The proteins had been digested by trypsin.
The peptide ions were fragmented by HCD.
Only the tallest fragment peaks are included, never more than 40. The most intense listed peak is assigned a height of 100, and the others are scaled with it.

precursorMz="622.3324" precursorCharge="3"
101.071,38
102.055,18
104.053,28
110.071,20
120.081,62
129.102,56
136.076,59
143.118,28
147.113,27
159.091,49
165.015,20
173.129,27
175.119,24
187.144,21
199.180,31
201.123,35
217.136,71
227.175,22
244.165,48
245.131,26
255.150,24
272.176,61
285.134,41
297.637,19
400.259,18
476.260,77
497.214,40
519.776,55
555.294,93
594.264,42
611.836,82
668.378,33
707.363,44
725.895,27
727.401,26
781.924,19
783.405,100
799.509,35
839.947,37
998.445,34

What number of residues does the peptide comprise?
18 residues long.

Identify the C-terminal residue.
R, that is, arginine.

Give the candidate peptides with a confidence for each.
WLDDLLASPPPSGGGARR
Confidence: 99%

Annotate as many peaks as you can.
y1 (175.119), y10 2+ (476.260), y11 2+ (519.776), y12 2+ (555.294), y13 2+ (611.836), y14 2+ (668.378), y15 2+ (725.895), y16 2+ (783.405), y17 2+ (839.947), a2 (272.176), imm. W (159.091)

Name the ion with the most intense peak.
That's y16 2+ at m/z 783.405, in other words the last 16 residues (DDLLASPPPSGGGARR), charge 2+.